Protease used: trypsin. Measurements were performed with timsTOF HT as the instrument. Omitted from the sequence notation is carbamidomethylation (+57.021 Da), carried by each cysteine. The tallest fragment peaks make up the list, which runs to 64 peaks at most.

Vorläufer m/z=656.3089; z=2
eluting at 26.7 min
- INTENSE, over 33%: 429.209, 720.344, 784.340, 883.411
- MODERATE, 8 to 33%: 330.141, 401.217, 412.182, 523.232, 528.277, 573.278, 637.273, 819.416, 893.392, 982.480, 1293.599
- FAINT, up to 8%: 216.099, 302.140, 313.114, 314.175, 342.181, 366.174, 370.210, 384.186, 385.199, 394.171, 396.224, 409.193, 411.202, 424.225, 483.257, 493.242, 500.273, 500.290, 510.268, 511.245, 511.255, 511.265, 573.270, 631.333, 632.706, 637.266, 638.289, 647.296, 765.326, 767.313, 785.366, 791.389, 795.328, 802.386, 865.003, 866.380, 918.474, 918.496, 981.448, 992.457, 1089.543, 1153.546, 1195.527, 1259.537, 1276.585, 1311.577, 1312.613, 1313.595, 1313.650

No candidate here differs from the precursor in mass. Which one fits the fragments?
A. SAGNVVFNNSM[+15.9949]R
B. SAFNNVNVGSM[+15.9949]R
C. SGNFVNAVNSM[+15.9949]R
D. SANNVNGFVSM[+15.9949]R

A, sequence SAGNVVFNNSM[+15.9949]R.

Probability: 99%
Matched peaks: 409.19 y3, 523.23 y4, 637.27 y5, 784.34 y6, 883.41 y7, 982.48 y8, 1153.55 y10, 216.10 b3, 330.14 b4, 429.21 b5, 528.28 b6, 573.28 y5-CH4SO, 720.34 y6-CH4SO, 767.31 y6-NH3, 819.42 y7-CH4SO, 866.38 y7-NH3, 1089.54 y10-CH4SO, 313.11 b4-NH3, 411.20 b5-H2O, 412.18 b5-NH3, 510.27 b6-H2O, 511.26 b6-NH3, 401.22 a5, 647.30 p-H2O^2+, 342.18 int AGNV, 370.21 int GNVV